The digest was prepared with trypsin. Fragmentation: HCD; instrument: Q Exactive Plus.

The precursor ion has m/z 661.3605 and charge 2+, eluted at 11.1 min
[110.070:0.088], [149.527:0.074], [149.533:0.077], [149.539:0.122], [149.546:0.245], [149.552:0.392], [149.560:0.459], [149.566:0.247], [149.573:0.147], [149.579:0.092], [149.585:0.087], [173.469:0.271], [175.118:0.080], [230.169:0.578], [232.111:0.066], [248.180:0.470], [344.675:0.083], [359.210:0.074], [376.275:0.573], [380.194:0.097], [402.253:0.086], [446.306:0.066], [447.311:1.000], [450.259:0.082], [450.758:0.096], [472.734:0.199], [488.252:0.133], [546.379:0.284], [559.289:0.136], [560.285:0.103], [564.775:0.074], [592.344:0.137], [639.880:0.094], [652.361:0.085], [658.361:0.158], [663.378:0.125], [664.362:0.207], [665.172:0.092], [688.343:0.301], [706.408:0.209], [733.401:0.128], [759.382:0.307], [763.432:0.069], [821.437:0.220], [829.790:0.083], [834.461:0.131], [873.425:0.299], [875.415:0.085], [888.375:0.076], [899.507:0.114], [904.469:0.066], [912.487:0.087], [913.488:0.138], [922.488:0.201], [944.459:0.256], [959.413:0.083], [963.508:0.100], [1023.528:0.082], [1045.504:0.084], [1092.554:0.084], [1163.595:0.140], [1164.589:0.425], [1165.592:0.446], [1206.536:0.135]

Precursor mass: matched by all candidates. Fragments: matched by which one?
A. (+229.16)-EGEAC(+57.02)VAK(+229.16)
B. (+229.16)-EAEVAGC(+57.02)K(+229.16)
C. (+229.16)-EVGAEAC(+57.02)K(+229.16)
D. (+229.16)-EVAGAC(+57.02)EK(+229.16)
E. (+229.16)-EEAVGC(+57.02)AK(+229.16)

The answer is E, (+229.16)-EEAVGC(+57.02)AK(+229.16).

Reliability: very high
Fragment ions:
* 230.169 = intact tag
* 359.210 = b1
* 376.275 = y1
* 447.311 = y2
* 488.252 = b2
* 559.289 = b3
* 652.361 = p-H2O++
* 658.361 = b4
* 664.362 = y4
* 763.432 = y5
* 834.461 = y6
* 875.415 = b6
* 963.508 = y7